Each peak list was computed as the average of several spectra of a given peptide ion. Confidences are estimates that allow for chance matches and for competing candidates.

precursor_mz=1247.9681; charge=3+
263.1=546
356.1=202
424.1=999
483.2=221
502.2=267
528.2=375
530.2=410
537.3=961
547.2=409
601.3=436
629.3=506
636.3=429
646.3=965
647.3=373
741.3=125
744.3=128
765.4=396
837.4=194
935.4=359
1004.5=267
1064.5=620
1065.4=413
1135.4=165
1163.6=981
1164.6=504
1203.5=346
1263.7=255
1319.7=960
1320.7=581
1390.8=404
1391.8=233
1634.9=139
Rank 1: VYVGNLPYDIESEGLAQLFDQAGVVEVAEVIYNK [90%]
Monoisotopic mass: 3740.8825 Da
Matched intensity: 78%
Bond coverage: 12 of 33
Order not fixed by the main ion series: V1-Y2, V3-L6, P7-E11, S12-Q21, G23-V24, V27-A28, Y32-K34
Explained peaks: y3 (424.1), y10 (1163.6), b6 (646.3), y4 (537.3), y12 (1319.7), y9 (1064.5), y12+i (1320.7), b2 (263.1), b6-17 (629.3), y10+i (1164.6), y5 (636.3), y9+i (1065.4), y13 (1390.8), y6 (765.4), b6+i (647.3), y8 (935.4), b9-18(2+) (502.2), b9-17 (1004.5), b11 (1263.7), y13+i (1391.8)

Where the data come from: The analysed material came from Zea mays. Fragmentation mode: HCD. Low-resolution MS/MS; allow 0.5 m/z on fragment masses.